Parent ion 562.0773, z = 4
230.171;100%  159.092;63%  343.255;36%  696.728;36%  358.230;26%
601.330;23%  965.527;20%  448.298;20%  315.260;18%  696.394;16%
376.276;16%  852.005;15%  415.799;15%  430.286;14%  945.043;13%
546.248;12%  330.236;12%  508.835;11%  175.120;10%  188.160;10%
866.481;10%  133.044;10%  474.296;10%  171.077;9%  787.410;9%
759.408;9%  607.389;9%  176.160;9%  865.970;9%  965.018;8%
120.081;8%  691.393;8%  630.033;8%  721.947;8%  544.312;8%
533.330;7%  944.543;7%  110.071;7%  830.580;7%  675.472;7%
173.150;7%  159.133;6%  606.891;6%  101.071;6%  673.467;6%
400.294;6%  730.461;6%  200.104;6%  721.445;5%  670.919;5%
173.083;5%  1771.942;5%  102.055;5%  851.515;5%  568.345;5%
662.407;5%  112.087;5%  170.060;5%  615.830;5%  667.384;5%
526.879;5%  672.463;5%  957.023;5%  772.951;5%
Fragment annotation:
* 376.28 = y1 +K[TMT6plex]
* 830.58 = y3 +PK[TMT6plex]
* 415.80 = y3^2
* 508.84 = y4^2 +W
* 851.52 = y10^2
* 944.54 = y11^2 +W
* 630.03 = y11^3
* 358.23 = b1 +[TMT6plex]-Q
* 544.31 = b2 +W
* 601.33 = b3 +G
* 787.41 = b4 +W
* 606.89 = y6-NH3^2
* 670.92 = y7-NH3^2
* 721.45 = y8-NH3^2
* 330.24 = a1
* 101.07 = Q immonium
* 112.09 = R-NH3 immonium
* 159.09 = W immonium
* 230.17 = tag ion
* 607.39 = y6-NH3^2+i
* 721.95 = y8-NH3^2+i
* 945.04 = y11^2+i
Sequence: [TMT6plex]-QWGWTQGRWPK[TMT6plex]K[TMT6plex]
Assignment confidence: very likely, 90%
Could also be: none
Mods: a TMT 6/10/11-plex tag on the N-terminus, a TMT 6/10/11-plex tag on K11 and a TMT 6/10/11-plex tag on K12
Molecular formula: C98[13C]12H164N25[15N]3O22
Theoretical neutral mass: 2244.2889 Da
Mass error: -3.9 ppm
Explained intensity: 47%
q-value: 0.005
Protein match: Large ribosomal subunit protein uL22 (Rpl17, Q9CPR4)
Protein positions: 75-86
Organism: Mus musculus
Neutral mass: 2244.280 Da

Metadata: The biological material was derived from Mus musculus. The sample: strain: C3H/10T1/2; material: cell lysate; extract: 4xS1m aptamer RNA pulldown, RNase A eluate. Proteolytic enzyme: trypsin. How were the spectra acquired? On LTQ Orbitrap Elite, using HCD.